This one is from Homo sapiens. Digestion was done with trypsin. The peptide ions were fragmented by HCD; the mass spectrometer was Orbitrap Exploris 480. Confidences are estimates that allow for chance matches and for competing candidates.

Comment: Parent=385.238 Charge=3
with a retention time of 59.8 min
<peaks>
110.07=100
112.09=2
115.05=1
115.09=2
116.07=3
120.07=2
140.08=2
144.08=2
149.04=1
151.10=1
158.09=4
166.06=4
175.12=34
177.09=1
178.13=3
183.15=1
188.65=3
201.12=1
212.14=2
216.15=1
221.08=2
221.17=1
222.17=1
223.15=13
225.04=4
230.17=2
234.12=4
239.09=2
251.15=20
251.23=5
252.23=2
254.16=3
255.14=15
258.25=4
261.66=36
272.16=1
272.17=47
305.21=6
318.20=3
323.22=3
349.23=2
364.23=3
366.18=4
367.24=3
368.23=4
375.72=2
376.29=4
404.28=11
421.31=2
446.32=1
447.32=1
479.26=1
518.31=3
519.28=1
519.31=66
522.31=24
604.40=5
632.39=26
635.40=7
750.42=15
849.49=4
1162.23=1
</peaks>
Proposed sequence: (tmtpro)-VDLHLPR (secure, 98%)
Modified residues: a TMTpro tag on the N-terminus
Elemental formula: C46[13C]7H89N13[15N]2O13
Calculated monoisotopic mass: 1152.6940 Da
Intensity explained: 85%
Bond coverage: 5 of 6
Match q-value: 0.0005
Measured neutral mass: 1152.692 Da
Residues whose order the peaks leave open: H4-L5
Assigned peaks:
110.07 imm(H)
112.09 imm(R-NH3)
158.09 y1-NH3+
175.12 y1+
223.15 internal LH-CO
251.15 internal LH
254.16 y2-H2O+
255.14 y2-NH3+
261.66 y4++
272.17 y2+
305.21 cleaved tag
318.20 y5++
364.23 internal LHL
366.18 internal DLH
367.24 y3-H2O+
368.23 y3-NH3+
375.72 y6++
376.29 a1+
404.28 b1+
479.26 internal DLHL
519.31 b2+
522.31 y4+
604.40 a3+
632.39 b3+
635.40 y5+
750.42 y6+